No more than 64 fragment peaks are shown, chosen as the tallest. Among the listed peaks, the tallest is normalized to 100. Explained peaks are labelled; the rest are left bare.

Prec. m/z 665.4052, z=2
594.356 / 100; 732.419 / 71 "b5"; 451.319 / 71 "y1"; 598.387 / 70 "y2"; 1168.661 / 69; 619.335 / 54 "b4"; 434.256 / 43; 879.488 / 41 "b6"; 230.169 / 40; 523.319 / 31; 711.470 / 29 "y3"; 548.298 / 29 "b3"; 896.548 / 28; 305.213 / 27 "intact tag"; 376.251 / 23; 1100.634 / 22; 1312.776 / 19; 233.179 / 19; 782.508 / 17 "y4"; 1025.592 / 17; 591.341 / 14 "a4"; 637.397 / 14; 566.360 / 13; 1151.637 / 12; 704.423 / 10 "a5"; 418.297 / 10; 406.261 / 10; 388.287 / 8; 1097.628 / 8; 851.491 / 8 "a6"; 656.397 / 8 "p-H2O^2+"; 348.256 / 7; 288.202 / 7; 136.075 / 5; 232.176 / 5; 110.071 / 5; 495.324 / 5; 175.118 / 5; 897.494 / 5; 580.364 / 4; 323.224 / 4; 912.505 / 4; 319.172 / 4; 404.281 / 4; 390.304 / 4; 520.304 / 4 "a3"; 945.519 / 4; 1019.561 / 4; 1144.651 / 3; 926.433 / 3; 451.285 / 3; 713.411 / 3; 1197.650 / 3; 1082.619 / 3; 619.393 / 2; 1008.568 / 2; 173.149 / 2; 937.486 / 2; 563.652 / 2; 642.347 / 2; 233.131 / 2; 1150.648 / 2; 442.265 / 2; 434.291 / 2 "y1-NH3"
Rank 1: [TMTpro]-DAGALFK[TMTpro] (moderate, 75%); or something else (very weak, 25%)
Neutral mass: 1328.796 Da

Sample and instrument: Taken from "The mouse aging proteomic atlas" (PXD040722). The sample analysed here came from Mus musculus. Tissue pulverised in liquid nitrogen; whole-tissue lysate in Laemmli buffer or low-soluble fraction after SDS/water washes; S-Trap trypsin digestion, TMT16plex labelling, high-pH RP fractionation; nano-LC C18 on Orbitrap Fusion Lumos, positive DDA. Conditions of this sample: strain: C57BL/6J; genotype: wild type; mixed in run: ages 6, 15, 24 and 30 months. Digestion was done with trypsin. For these measurements the instrument was Orbitrap Fusion Lumos.